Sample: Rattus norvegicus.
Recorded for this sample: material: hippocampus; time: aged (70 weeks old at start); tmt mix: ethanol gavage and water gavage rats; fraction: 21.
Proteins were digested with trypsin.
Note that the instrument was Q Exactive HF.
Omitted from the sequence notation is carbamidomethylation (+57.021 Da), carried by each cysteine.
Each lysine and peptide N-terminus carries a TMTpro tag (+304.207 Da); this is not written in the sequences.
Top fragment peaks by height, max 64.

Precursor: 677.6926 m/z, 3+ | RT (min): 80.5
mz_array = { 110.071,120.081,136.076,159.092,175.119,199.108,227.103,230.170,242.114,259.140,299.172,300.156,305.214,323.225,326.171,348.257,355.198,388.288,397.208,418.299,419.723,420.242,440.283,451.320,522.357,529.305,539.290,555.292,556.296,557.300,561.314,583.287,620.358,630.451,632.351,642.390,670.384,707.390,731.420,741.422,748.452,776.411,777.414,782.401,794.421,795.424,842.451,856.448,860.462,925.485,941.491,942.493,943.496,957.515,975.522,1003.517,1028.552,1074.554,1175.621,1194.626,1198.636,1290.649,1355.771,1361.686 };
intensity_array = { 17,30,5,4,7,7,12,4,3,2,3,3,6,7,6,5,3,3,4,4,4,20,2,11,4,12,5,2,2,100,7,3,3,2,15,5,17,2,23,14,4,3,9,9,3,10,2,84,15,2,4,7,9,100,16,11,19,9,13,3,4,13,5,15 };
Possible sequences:
1. N[Deamidated]HIADFAPEVAWVTR: 0.99
Elemental formula: C87[13C]7H140N22[15N]2O26; Precursor error: +0.7 ppm; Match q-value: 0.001; Observed mass: 2030.056 Da; Order not shown by the fragments: W12-T14
What each peak is: 175.119 -> y1 +R, 561.314 -> y4 +WVT, 632.351 -> y5 +A, 731.420 -> y6 +V, 860.462 -> y7 +E, 957.515 -> y8 +P, 1028.552 -> y9 +A, 1175.621 -> y10 +F, 1290.649 -> y11 +D, 1361.686 -> y12 +A, 420.242 -> b1 +N[Deamidated], 557.300 -> b2 +H, 670.384 -> b3 +I, 741.422 -> b4 +A, 856.448 -> b5 +D, 1003.517 -> b6 +F, 1074.554 -> b7 +A, 259.140 -> y2-17, 842.451 -> y7-18, 539.290 -> b2-18, 419.723 -> b5-18^2, 529.305 -> a2, 642.390 -> a3, 975.522 -> a6, 199.108 -> int(PE-28), 227.103 -> int(PE), 300.156 -> int(IAD), 326.171 -> int(PEV), 397.208 -> int(APEV), 583.287 -> int(PEVAW), 110.071 -> immonium H, 120.081 -> immonium F, 159.092 -> immonium W, 305.214 -> tag ion